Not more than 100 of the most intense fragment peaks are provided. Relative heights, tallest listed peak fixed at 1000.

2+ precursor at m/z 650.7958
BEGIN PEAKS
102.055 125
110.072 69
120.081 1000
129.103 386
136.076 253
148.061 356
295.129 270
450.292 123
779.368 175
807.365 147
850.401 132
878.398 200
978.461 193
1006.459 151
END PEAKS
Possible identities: {"DSGREYVAQFE": "fairly high, 90%"}
Mods: none | Theoretical neutral mass: 1299.5731 Da | Intensity explained: 84% | Observed mass: 1299.577 Da | Termini: one end was not made by the enzyme | Order not fixed by the main ion series: D1-V7
Annotated peaks: Imm-F = 120.08, y1 = 148.06, y2 = 295.13, Imm-Y = 136.08, b8 = 878.40, a9 = 978.46, a7 = 779.37, b9 = 1006.46, b7 = 807.37, a8 = 850.40, Imm-E = 102.06

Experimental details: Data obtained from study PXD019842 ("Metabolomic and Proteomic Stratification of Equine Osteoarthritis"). Sample source (organism): Equus caballus. Sample conditions: material: synovial fluid; extract: ProteoMiner depleted. The digest was prepared with trypsin. Run on Q Exactive.